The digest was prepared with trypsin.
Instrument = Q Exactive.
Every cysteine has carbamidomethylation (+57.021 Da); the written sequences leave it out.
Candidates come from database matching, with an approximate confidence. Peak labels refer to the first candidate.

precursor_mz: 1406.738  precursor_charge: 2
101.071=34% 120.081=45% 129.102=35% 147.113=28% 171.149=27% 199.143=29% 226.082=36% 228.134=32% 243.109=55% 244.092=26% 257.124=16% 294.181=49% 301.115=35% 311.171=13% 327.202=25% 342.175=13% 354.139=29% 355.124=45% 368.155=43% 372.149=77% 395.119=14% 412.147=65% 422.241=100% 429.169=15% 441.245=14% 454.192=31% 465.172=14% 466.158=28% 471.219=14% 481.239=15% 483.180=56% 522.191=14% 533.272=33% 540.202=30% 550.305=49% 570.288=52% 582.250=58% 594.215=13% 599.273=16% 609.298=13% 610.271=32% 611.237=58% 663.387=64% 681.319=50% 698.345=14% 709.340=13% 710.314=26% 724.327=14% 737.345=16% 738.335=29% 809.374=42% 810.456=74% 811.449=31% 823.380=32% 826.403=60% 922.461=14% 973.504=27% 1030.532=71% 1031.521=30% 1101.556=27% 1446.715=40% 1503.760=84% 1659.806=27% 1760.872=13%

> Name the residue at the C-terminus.
That is lysine (K).

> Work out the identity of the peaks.
| m/z | ion |
|---|---|
| 147.11 | y1 |
| 294.18 | y2 |
| 422.24 | y4 |
| 550.31 | y5 |
| 663.39 | y6 |
| 810.46 | y7 |
| 973.50 | y8 |
| 1030.53 | y9 |
| 1101.56 | y10 |
| 1446.72 | y13 |
| 1503.76 | y14 |
| 1760.87 | y17 |
| 199.14 | b2 |
| 327.20 | b3 |
| 441.25 | b4 |
| 570.29 | b5 |
| 698.35 | b7 |
| 826.40 | b9 |
| 129.10 | y1-18 |
| 533.27 | y5-17 |
| 609.30 | b6-18 |
| 610.27 | b6-17 |
| 681.32 | b7-17 |
| 737.35 | b8-18 |
| 738.34 | b8-17 |
| 809.37 | b9-17 |
| 922.46 | b10-17 |
| 171.15 | a2 |
| 226.08 | internal NE-18 |
| 228.13 | internal VQ |
| 243.11 | internal QN |
| 244.09 | internal NE |
| 257.12 | internal QGA |
| 301.12 | internal NEG |
| 311.17 | internal GVGP |
| 342.18 | internal VQN |
| 354.14 | internal QNE-18 |
| 372.15 | internal QNE |
| 429.17 | internal QNEG |
| 471.22 | internal VQNE |
| 101.07 | imm(Q) |
| 120.08 | imm(F) |

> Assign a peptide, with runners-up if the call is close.
VVQNEGAGALLTGVGPTFAGYFLQGAFK
Probability: 0.99
Other contenders: -

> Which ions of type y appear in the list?
y1, y2, y4, y5, y6, y7, y8, y9, y10, y13, y14 and y17.

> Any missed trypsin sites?
No site was missed.

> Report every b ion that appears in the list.
b2, b3, b4, b5, b7 and b9.